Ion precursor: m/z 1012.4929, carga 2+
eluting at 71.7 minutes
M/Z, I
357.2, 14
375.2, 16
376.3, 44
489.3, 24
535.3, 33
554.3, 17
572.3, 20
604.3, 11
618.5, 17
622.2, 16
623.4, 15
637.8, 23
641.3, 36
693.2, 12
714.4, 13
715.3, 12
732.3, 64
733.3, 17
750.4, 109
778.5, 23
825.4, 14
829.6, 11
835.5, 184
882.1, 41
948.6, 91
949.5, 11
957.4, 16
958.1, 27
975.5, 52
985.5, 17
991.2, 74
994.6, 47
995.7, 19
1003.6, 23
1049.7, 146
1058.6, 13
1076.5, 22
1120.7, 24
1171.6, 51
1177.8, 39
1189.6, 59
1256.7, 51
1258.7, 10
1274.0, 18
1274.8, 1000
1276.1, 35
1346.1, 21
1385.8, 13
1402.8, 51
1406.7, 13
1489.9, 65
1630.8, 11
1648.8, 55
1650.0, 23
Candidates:
#1 C[Carbamidomethyl]TLC[Carbamidomethyl]SQPGATIGC[Carbamidomethyl]EIK[TMT6plex]: 0.99
Theoretical neutral mass: 2022.9740 Da
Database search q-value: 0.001
Organism: Homo sapiens
Neutral mass: 2022.971 Da
What each peak is:
376.3  y1
489.3  y2
535.3  b4
604.3  b5-H2O
618.5  y3
732.3  b6-H2O
750.4  b6
778.5  y4
835.5  y5
882.1  y14 2+
948.6  y6
949.5  y6 isotope
975.5  b9
1003.6  p-H2O 2+
1049.7  y7
1076.5  b10
1120.7  y8
1171.6  b11-H2O
1177.8  y9
1189.6  b11
1256.7  y10-H2O
1274.8  y10
1402.8  y11
1406.7  b13
1489.9  y12
1630.8  b15-H2O
1648.8  b15

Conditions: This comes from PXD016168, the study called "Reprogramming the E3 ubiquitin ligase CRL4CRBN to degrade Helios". Sample from Homo sapiens. Recorded for this sample: run type: fraction series; strain: Jurkat; material: cells; health: T-cell acute lymphoblastic leukemia cell line; time: 4 hours; tmt channels: vehicle (DMSO) x3, ALV1 1 µM, ALV2 1 µM; fraction: 17. Digestion was done with trypsin. For these measurements the instrument was Orbitrap Fusion Lumos and fragmentation was done by CID. The fragment scans are low resolution (about ±0.5 m/z).